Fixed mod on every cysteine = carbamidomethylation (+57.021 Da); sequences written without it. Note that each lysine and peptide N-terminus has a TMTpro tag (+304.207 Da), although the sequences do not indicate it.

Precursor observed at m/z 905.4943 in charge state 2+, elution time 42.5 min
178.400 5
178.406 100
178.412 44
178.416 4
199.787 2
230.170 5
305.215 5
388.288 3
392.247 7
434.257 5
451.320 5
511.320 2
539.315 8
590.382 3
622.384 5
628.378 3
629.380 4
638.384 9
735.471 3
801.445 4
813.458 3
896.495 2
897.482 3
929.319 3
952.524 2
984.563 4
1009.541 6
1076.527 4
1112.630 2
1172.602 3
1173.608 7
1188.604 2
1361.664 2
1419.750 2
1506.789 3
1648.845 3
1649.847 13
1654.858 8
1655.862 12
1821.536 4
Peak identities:
451.32  y1 +K
622.38  y3 +GN
735.47  y4 +L
952.52  y6 +GC
1009.54  y7 +G
1172.60  y8 +Y
392.25  b1 +S
539.32  b2 +F
638.38  b3 +V
801.45  b4 +Y
1188.60  b8
897.48  b6-H2O
511.32  a2
896.50  precursor-H2O 2+
305.22  cleaved tag
Potential peptides:
1) SFVYGGCLGNK (prob. 99%)
Formula: C69[13C]14H130N16[15N]4O22S; Monoisotopic mass: 1808.9740 Da; Error: +0.0 ppm; Bonds covered: 8 of 10; Measured neutral mass: 1808.974 Da; Order taken from the database: G6-C7, G9-N10

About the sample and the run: Biological source: Homo sapiens. Experimental condition: strain: HCT116; material: cell lysate; extract: soluble fraction after 48-58 °C heat gradient; multiplexed treatments: water control, O-acetyl-ADP-ribose, ADP-ribose, nicotinamide, NAD, AMP (1 mM each). Digestion protease: trypsin. These are HCD spectra acquired on Orbitrap Fusion Lumos.